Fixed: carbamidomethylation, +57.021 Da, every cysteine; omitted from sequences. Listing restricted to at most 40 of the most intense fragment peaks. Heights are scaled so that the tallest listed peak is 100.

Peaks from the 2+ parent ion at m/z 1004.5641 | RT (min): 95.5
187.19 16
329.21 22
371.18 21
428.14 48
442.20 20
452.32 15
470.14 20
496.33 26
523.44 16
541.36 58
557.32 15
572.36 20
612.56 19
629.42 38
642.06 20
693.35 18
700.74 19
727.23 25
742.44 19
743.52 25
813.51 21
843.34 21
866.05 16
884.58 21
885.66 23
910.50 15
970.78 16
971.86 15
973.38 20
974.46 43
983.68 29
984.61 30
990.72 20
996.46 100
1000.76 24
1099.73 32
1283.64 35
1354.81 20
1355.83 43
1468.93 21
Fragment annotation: 572.36 y6 | 629.42 y7 | 742.44 y8 | 813.51 y9 | 884.58 y10 | 983.68 y11 | 1283.64 y14 | 1354.81 y15 | 371.18 b4 | 442.20 b5 | 541.36 b6 | 910.50 b10 | 523.44 b6-H2O | 996.46 parent-NH3^2
Peptide: IAADAVIANADVAALGGGLLGR - 0.99
Mods: none | Precursor error: +1.2 ppm | Intensity explained: 41% | Backbone bonds with an ion: 12 of 21 | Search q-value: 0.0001 | Protein match: Phytoene desaturase (crtI, A0AAX3W932) | Species: Methylorubrum extorquens

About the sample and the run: Derived from Methylorubrum extorquens PA1. The peptides come from proteins digested with trypsin. The mass spectrometer used was Orbitrap Fusion, with HCD as the fragmentation method. Expect fragment mass errors of up to 0.5 m/z.